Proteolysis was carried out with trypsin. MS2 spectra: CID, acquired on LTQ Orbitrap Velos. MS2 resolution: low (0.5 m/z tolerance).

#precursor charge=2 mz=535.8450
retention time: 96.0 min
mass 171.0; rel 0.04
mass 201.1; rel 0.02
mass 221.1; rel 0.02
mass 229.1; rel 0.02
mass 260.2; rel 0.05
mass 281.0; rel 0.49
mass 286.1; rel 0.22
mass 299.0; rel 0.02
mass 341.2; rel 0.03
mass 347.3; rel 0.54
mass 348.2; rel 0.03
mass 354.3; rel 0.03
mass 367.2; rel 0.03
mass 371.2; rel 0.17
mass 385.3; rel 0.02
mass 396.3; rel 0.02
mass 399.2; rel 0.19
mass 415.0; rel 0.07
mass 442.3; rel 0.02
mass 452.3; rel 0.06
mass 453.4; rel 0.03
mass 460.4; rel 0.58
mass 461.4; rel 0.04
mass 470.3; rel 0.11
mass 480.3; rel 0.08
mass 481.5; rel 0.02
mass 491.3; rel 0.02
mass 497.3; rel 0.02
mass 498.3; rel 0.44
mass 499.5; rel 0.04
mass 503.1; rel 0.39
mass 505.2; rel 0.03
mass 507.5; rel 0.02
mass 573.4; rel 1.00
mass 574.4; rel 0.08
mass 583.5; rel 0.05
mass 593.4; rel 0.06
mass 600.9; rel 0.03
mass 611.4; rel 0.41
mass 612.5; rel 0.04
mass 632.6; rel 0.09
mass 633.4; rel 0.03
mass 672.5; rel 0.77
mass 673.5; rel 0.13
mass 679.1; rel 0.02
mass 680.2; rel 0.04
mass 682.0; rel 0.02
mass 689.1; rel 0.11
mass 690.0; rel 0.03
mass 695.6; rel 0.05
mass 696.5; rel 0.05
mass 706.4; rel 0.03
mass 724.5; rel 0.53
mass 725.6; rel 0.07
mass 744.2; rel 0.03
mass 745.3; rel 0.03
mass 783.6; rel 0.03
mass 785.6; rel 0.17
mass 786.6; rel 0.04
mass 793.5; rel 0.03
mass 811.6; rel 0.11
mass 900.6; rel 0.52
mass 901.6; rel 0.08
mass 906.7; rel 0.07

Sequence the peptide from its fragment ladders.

The precursor at m/z 535.8450 with charge 2+ has a neutral mass of 1069.675 Da.

For the y series, read from the C-terminus and start from water plus a proton (19.018):
y2 260.2: +241.2 = a mass that would fit K/Q + L/I
y3 347.3: +87.1 = S
y4 460.4: +113.1 = L/I
y5 573.4: +113.0 = L/I
y6 672.5: +99.1 = V
y7 785.6: +113.1 = L/I
y8 900.6: +115.0 = D
Intact peptide (MH+) less the final y ion: 170.1 = a mass that would fit A + V, or G + L/I

b ladder as read from the N-terminus, with a proton (1.007) as the base:
b? 286.1: +285.1 = a mass that would fit E + R, or V + W
b? 399.2: +113.1 = L/I
b? 498.3: +99.1 = V
b? 611.4: +113.1 = L/I
b? 724.5: +113.1 = L/I
b? 811.6: +87.1 = S
How far from the last b ion to MH+ minus water? 241.1 = a mass that would fit K/Q + L/I

Result: <170.1>DLVLLS<241.2>, incomplete where a mass is shown. Mass does not tell L from I, so L stands for either.

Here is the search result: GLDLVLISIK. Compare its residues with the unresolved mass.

GL accounts for the 170.1 gap (calc. 170.106).
IK accounts for the 241.2 gap (calc. 241.179).
Total: 1069.675 Da calculated, 1069.675 Da from the precursor.

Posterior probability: 0.99
Labelled peaks: 260.2: y(2) | 286.1: b(3) | 347.3: y(3) | 371.2: a(4) | 399.2: b(4) | 460.4: y(4) | 461.4: y(4) isotope | 470.3: a(5) | 480.3: b(5)-H2O | 481.5: b(5)-H2O isotope | 498.3: b(5) | 499.5: b(5) isotope | 573.4: y(5) | 574.4: y(5) isotope | 583.5: a(6) | 593.4: b(6)-H2O | 611.4: b(6) | 612.5: b(6) isotope | 672.5: y(6) | 673.5: y(6) isotope | 706.4: b(7)-H2O | 724.5: b(7) | 725.6: b(7) isotope | 783.6: a(8) | 785.6: y(7) | 786.6: y(7) isotope | 793.5: b(8)-H2O | 811.6: b(8) | 900.6: y(8) | 901.6: y(8) isotope